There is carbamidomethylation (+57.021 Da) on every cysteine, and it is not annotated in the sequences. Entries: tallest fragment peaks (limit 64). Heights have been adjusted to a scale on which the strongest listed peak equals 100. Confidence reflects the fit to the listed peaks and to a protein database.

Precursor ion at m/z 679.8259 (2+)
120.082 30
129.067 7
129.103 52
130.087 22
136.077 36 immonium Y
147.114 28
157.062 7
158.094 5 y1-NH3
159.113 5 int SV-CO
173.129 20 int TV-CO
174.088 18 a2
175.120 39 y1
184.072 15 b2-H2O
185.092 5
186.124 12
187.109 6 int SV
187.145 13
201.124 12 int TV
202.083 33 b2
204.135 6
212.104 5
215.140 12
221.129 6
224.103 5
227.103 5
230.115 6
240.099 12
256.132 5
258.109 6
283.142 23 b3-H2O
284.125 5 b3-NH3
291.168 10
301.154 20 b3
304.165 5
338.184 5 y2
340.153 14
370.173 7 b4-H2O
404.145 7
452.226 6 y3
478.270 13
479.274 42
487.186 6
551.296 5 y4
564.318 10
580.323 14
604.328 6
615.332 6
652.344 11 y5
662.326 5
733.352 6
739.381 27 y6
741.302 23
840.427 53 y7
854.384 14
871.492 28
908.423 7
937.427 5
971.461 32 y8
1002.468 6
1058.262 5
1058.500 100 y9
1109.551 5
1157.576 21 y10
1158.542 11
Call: NSVSMTSTVNYR 0.99
Mods: none
Chemical formula: C55H91N17O21S
Calculated monoisotopic mass: 1357.6296 Da
Matched intensity: 51%
Residues whose order the peaks leave open: N1-S2

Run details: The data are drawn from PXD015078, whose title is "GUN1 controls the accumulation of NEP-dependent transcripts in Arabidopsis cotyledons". This sample is of Arabidopsis thaliana origin. The sample: strain: Col-0; genotype: wild type; material: seedlings (cotyledons); treatment: lincomycin; time: 6 days after sowing; extract: soluble protein fraction. Cleaved with trypsin. The spectra were recorded on Q Exactive.